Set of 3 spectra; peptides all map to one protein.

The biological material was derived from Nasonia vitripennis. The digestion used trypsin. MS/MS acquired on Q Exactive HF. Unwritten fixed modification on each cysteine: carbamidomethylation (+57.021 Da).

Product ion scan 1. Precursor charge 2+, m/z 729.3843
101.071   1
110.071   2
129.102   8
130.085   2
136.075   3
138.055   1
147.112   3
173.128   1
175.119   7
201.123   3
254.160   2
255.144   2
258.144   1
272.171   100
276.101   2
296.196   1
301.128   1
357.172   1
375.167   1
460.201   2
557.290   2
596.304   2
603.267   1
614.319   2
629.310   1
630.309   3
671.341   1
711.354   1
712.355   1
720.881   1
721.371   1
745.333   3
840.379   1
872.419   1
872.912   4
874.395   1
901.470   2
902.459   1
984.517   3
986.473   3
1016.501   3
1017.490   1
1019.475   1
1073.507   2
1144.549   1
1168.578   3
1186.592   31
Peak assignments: 175.119 (y1), 272.171 (y2), 603.267 (y5), 901.470 (y8), 1016.501 (y9), 1144.549 (y10), 201.123 (b2), 557.290 (b5), 614.319 (b6), 1186.592 (b11), 254.160 (y2-H2O), 255.144 (y2-NH3), 296.196 (b3-H2O), 596.304 (b6-H2O), 1168.578 (b11-H2O), 173.128 (a2), 258.144 (int KE), 460.201 (int KESD), 101.071 (imm. Q)
Candidate: ISIQDGIKESDPR
How sure: high, 99%

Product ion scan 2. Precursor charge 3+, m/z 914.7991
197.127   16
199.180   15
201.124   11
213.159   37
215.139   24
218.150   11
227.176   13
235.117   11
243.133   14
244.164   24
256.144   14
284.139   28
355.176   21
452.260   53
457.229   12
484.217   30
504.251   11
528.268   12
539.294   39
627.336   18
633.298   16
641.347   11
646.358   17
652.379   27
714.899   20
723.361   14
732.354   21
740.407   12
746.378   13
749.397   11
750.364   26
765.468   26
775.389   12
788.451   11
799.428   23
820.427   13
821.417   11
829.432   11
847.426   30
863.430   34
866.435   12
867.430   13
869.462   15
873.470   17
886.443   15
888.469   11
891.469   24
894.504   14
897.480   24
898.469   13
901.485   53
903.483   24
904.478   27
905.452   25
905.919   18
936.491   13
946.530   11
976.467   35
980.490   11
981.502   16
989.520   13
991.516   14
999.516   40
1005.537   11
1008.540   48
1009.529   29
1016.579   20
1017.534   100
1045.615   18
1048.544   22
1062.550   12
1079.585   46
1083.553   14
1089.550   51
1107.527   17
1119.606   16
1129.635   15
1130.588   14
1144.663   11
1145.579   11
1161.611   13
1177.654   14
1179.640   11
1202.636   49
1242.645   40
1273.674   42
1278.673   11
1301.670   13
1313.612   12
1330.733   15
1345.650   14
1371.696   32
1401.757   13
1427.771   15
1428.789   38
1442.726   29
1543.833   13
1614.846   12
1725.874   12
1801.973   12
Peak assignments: 218.150 (y2), 452.260 (y4), 539.294 (y5), 652.379 (y6), 765.468 (y7), 894.504 (y8), 1008.540 (y9), 1079.585 (y10), 1242.645 (y11), 1442.726 (y13), 1725.874 (y15), 863.430 (y15^2), 243.133 (b2), 750.364 (b6), 847.426 (b7), 1017.534 (b9), 1371.696 (b12), 201.124 (y2-NH3), 991.516 (y9-NH3), 1062.550 (y10-NH3), 732.354 (b6-H2O), 886.443 (b8-H2O), 999.516 (b9-H2O), 215.139 (a2), 355.176 (int PWA), 484.217 (int PWAE)
Candidate: ELESKYPGIPWAEYANELLSPHAK
How sure: high, 99%

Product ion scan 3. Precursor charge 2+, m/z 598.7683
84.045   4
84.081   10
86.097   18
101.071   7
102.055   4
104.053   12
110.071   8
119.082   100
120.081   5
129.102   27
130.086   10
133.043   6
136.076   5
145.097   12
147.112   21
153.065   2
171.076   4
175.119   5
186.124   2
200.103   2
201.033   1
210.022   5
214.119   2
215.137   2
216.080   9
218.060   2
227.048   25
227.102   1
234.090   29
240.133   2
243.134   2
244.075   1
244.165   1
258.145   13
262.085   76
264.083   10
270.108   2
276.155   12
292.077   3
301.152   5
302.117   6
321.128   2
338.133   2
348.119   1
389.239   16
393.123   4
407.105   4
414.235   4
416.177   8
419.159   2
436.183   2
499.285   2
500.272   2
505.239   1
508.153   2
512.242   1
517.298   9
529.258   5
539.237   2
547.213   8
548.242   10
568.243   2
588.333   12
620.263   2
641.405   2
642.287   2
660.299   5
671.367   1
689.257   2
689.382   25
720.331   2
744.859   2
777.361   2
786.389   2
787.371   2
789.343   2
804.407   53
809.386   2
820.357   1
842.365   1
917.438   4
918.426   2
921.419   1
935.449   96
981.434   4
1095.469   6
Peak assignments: 147.112 (y1), 276.155 (y2), 389.239 (y3), 517.298 (y4), 588.333 (y5), 689.382 (y6), 804.407 (y7), 935.449 (y8), 1095.469 (y9), 548.242 (y9^2), 262.085 (b2), 393.123 (b3), 508.153 (b4), 129.102 (y1-H2O), 130.086 (y1-NH3), 258.145 (y2-H2O), 499.285 (y4-H2O), 500.272 (y4-NH3), 671.367 (y6-H2O), 786.389 (y7-H2O), 917.438 (y8-H2O), 918.426 (y8-NH3), 539.237 (y9-H2O^2), 244.075 (b2-H2O), 234.090 (a2), 200.103 (int AQ), 215.137 (int IE-CO), 243.134 (int IE), 264.083 (int CM-CO), 292.077 (int CM), 301.152 (int TAQ), 348.119 (int MDT), 407.105 (int CMD), 414.235 (int TAQI), 416.177 (int DTAQ), 419.159 (int MDTA), 84.045 (imm. E-H2O), 84.081 (imm. K-NH3), 86.097 (imm. L/I), 101.071 (imm. Q), 102.055 (imm. E), 104.053 (imm. M), 133.043 (imm. C(cam))
Candidate: TCMDTAQIEK
How sure: high, 99%

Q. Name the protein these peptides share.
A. Membrane metallo-endopeptidase-like 1 (A0A7M7H6E2).

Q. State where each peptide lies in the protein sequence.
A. ISIQDGIKESDPR (132-144), TCMDTAQIEK (155-164), ELESKYPGIPWAEYANELLSPHAK (311-334).

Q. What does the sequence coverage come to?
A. Sequence coverage is 6% (47 of 748 residues).